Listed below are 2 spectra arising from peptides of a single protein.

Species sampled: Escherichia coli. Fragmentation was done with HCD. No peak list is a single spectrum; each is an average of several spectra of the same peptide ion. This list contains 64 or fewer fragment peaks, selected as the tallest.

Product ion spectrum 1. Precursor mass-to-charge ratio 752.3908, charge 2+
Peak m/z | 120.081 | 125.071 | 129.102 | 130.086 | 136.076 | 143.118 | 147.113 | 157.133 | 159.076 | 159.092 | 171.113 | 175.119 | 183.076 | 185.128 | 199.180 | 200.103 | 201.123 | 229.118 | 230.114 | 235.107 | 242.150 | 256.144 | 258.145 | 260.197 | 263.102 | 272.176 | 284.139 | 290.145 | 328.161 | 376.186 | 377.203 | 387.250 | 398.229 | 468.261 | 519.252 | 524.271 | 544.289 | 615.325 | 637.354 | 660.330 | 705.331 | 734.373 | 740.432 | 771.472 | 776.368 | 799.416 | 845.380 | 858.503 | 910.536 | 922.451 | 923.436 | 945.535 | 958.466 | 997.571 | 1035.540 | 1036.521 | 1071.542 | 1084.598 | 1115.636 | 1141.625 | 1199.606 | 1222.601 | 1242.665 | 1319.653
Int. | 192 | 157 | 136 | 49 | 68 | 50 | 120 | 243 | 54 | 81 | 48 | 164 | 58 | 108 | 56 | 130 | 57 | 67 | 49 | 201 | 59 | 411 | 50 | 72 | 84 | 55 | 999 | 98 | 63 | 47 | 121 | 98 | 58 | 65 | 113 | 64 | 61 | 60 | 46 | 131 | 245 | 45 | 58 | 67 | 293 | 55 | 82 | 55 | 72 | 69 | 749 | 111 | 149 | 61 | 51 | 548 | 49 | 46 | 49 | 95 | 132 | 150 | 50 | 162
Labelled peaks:
mz,ion
175.119,y1 +R
290.145,y2 +N(deam)
519.252,y4 +TQ
705.331,y5 +W
776.368,y6 +A
923.436,y7 +F
1036.521,y8 +I
1222.601,y9 +W
1319.653,y10 +P
660.330,y10^2
185.128,b2 +AI
468.261,b4 +PW
157.133,a2
230.114,internal TQ
256.144,internal PW-CO
284.139,internal PW
544.289,internal PWIF
615.325,internal PWIFA
120.081,immonium F
159.092,immonium W
Leading candidate: AIPWIFAWTQN(deam)R, probability 99%

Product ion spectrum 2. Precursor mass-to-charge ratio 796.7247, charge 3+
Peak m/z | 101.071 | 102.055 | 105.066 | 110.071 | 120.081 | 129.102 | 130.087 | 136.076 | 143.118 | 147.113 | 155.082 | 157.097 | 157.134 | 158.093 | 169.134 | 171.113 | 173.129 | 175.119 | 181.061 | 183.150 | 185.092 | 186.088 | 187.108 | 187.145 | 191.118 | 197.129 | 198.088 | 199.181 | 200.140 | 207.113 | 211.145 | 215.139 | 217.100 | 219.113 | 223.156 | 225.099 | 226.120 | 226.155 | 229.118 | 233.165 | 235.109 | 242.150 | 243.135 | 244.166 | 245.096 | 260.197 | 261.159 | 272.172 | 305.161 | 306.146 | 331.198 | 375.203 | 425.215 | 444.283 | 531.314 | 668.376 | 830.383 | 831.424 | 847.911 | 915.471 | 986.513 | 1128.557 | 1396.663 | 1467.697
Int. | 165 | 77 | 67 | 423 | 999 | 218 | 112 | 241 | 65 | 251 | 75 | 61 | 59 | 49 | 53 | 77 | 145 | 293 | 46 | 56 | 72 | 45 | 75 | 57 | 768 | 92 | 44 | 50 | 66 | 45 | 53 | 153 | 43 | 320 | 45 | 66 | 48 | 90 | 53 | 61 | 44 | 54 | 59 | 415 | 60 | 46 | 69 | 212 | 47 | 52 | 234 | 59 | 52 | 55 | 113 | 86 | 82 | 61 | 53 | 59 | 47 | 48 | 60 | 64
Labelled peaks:
mz,ion
147.113,y1 +K
244.166,y2 +P
331.198,y3 +S
444.283,y4 +I
531.314,y5 +S
668.376,y6 +H
1467.697,y13
847.911,y15^2 +NL
219.113,b2 +AF
306.146,b3 +S
129.102,y1-H2O
130.087,y1-NH3
226.155,y2-H2O
157.097,y3-H2O^2
191.118,a2
158.093,internal AN-CO
185.092,internal SP
186.088,internal AN
207.113,internal FS-CO
217.100,internal FS-H2O
225.099,internal HS
233.165,internal FL-CO
235.109,internal FS
261.159,internal FL
375.203,internal FLN
425.215,internal HSIS
101.071,immonium Q
110.071,immonium H
120.081,immonium F
136.076,immonium Y
Leading candidate: AFSQFLNLANTAEQYHSISPK with a sodium ion in place of a proton (+21.982 Da) (unlocalised), probability 99%

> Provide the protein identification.
Phosphoenolpyruvate carboxylase (ppc, P00864).

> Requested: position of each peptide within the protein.
AFSQFLNLANTAEQYHSISPK (74-94), AIPWIFAWTQNR (714-725).

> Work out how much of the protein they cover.
33 of 883 residues covered (4%).